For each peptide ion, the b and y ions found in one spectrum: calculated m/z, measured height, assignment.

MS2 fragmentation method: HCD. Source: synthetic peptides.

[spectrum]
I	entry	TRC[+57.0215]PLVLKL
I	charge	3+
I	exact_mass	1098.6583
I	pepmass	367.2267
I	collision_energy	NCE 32
• 132.1019 (5) = y1
• 209.5970 (11) = b3++
• 258.1234 (2) = b4++
• 258.1561 (23) = b2
• 260.1969 (43) = y2
• 373.2809 (11) = y3
• 418.1867 (100) = b3
• 472.3493 (10) = y4
• 515.2395 (3) = b4
• 585.4334 (1) = y5
• 628.3235 (14) = b5
• 727.3920 (1) = b6

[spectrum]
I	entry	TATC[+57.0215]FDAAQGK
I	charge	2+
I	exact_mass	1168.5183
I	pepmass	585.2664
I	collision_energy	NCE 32
• 147.1128 (10) = y1
• 173.0921 (75) = b2
• 204.1343 (28) = y2
• 274.1397 (13) = b3
• 332.1928 (19) = y3
• 403.2299 (20) = y4
• 448.7002 (25) = y8++
• 474.2671 (32) = y5
• 499.2240 (25) = y9++
• 589.2940 (51) = y6
• 736.3624 (100) = y7
• 896.3931 (52) = y8
• 997.4407 (54) = y9

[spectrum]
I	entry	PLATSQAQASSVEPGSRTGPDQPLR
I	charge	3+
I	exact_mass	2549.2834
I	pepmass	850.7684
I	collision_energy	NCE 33
• 175.1190 (14) = y1
• 211.1441 (77) = b2
• 282.1812 (58) = b3
• 383.2289 (23) = b4
• 385.2558 (8) = y3
• 470.2609 (7) = b5
• 513.3143 (100) = y4
• 592.3126 (2) = y11++
• 598.3195 (11) = b6
• 640.8389 (74) = y12++
• 669.3566 (6) = b7
• 705.3602 (13) = y13++
• 754.8944 (7) = y14++
• 782.4155 (4) = y7
• 797.4152 (5) = b8
• 798.4105 (22) = y15++
• 841.9265 (52) = y16++
• 868.4523 (6) = b9
• 877.4450 (63) = y17++
• 883.4632 (4) = y8
• 941.4743 (63) = y18++
• 976.9929 (94) = y19++
• 1019.4954 (3) = b21++
• 1041.0221 (45) = y20++
• 1042.5164 (5) = b11
• 1084.5382 (71) = y21++
• 1135.0620 (63) = y22++
• 1170.5806 (93) = y23++
• 1227.1226 (14) = y24++
• 1280.6705 (4) = y12

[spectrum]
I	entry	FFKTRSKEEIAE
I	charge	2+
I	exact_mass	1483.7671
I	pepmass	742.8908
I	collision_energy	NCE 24
• 148.0604 (3) = y1
• 219.0975 (5) = y2
• 295.1441 (3) = b2
• 332.1816 (3) = y3
• 461.2242 (3) = y4
• 577.3036 (13) = b9++
• 590.2668 (2) = y5
• 595.8224 (10) = y10++
• 633.8457 (80) = b10++
• 669.3566 (100) = y11++
• 669.3643 (100) = b11++
• 680.3879 (2) = b5
• 805.3938 (2) = y7
• 895.5148 (4) = b7
• 961.4949 (1) = y8
• 1024.5575 (6) = b8
• 1062.5426 (4) = y9
• 1153.6000 (7) = b9
• 1190.6376 (2) = y10
• 1266.6841 (2) = b10

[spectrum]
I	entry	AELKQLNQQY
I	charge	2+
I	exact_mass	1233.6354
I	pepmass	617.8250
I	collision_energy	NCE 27
• 182.0812 (34) = y1
• 201.0870 (100) = b2
• 310.1397 (39) = y2
• 314.1711 (22) = b3
• 342.2080 (1) = b6++
• 399.2294 (16) = b7++
• 438.1983 (9) = y3
• 442.2660 (10) = b4
• 463.2587 (64) = b8++
• 517.7851 (3) = y8++
• 527.2880 (25) = b9++
• 552.2413 (13) = y4
• 570.3246 (26) = b5
• 582.3064 (1) = y9++
• 683.4086 (58) = b6
• 793.3839 (5) = y6
• 797.4516 (42) = b7
• 921.4789 (19) = y7
• 925.5101 (32) = b8
• 1034.5629 (16) = y8
• 1053.5687 (7) = b9
• 1163.6055 (1) = y9

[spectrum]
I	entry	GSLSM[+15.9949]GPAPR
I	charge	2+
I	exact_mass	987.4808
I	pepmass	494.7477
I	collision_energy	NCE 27
• 145.0608 (7) = b2
• 175.1190 (3) = y1
• 249.1452 (1) = y5++
• 258.1448 (8) = b3
• 272.1717 (31) = y2
• 322.6629 (13) = y6++
• 343.2088 (4) = y3
• 345.1768 (12) = b4
• 366.1789 (31) = y7++
• 422.7209 (41) = y8++
• 440.2616 (35) = y4
• 466.2369 (5) = y9++
• 492.2122 (6) = b5
• 497.2831 (100) = y5
• 549.2337 (2) = b6
• 644.3185 (40) = y6
• 646.2865 (1) = b7
• 717.3236 (3) = b8
• 731.3505 (84) = y7
• 814.3763 (1) = b9
• 844.4346 (9) = y8

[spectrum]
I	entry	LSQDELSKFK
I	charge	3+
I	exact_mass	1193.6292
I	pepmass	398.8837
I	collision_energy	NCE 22
• 147.1128 (5) = y1
• 201.1234 (12) = b2
• 433.7346 (5) = y7++
• 497.7638 (19) = y8++
• 509.3082 (5) = y4
• 541.2798 (100) = y9++
• 622.3923 (4) = y5
• 866.4618 (7) = y7